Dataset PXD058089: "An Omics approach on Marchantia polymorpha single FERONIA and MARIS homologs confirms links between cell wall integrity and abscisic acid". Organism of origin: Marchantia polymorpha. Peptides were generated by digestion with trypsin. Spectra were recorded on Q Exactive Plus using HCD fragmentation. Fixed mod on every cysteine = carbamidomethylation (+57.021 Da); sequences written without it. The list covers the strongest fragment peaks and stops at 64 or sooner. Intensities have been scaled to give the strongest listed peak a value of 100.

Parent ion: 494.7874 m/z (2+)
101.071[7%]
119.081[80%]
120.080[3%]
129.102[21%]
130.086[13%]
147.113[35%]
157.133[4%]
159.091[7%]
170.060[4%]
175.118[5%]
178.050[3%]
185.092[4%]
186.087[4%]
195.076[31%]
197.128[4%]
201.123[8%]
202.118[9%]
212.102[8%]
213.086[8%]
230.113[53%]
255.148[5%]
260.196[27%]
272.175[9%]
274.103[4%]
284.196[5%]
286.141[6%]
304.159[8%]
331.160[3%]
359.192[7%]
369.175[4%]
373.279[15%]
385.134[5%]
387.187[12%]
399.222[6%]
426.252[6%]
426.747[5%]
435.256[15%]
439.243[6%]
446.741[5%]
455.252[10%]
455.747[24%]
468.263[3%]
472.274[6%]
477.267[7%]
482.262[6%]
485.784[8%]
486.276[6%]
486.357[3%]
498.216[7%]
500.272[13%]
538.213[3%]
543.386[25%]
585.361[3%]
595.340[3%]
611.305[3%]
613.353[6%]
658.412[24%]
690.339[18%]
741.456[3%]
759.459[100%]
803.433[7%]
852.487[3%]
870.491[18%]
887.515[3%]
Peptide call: TQTDGLLLK (near certain, 99%)
Monoisotopic mass: 987.5601 Da | Share of listed intensity explained: 56% | Bonds covered: 7 of 8 | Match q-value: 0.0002 | Protein match: Nucleoporin Nup133/Nup155-like N-terminal domain-containing protein (AXG93_4031s1120, A0A176WFD6) | Precursor neutral mass: 987.560 Da | Order not fixed by the main ion series: G5-L6
Ions assigned: immonium Q 101.071, y1-H2O 129.102, y1-NH3 130.086, y1 147.113, a2 202.118, b2-H2O 212.102, b2-NH3 213.086, b2 230.113, y2 260.196, TDG internal 274.103, GLL internal 284.196, DGL internal 286.141, b3 331.160, y3 373.279, TDGL internal 387.187, DGLL internal 399.222, y8-H2O^2 435.256, parent-H2O^2 485.784, parent-NH3^2 486.276, y5 543.386, y6 658.412, y7 759.459, y8-NH3 870.491, y8 887.515